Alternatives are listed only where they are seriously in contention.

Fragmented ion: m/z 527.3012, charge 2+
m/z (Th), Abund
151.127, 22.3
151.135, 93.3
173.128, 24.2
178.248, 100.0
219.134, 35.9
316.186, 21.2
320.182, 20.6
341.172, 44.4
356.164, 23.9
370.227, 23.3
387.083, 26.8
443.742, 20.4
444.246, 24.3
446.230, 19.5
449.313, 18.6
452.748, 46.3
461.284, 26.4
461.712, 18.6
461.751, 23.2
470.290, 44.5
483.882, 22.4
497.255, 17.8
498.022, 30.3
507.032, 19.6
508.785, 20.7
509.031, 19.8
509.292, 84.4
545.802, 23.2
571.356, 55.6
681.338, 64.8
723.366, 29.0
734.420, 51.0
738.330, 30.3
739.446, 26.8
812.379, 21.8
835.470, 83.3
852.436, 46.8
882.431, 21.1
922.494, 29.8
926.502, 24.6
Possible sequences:
* SIRTIYTSL	almost certain
Mods: none; Chemical formula: C47H80N12O15; Monoisotopic mass: 1052.5866 Da; Backbone bonds with an ion: 4 of 8; Protein match: KICSTOR subunit 2 (KICS2, Q96MD2); Location: 89-97; Neutral mass: 1052.588 Da
Labelled peaks: a2 = 173.128; y2 = 219.134; y3 = 320.182; b8-18(2+) = 452.748; b8(2+) = 461.751; b5 = 571.356; b6 = 734.420; b7 = 835.470; b8 = 922.494

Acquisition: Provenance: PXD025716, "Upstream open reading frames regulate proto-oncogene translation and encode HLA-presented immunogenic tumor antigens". Sample origin: Homo sapiens. Sample details: material: CD34-enriched hematopoietic progenitor cells from mobilized blood; clinical group: benign (no hematological malignancy); extract: HLA class I peptides (W6/32 immunoaffinity); method: nano-LC-MS/MS, Orbitrap Fusion Lumos, CID, positive. The peptides under study were measured in the absence of a protease digestion step. Fragmentation = CID.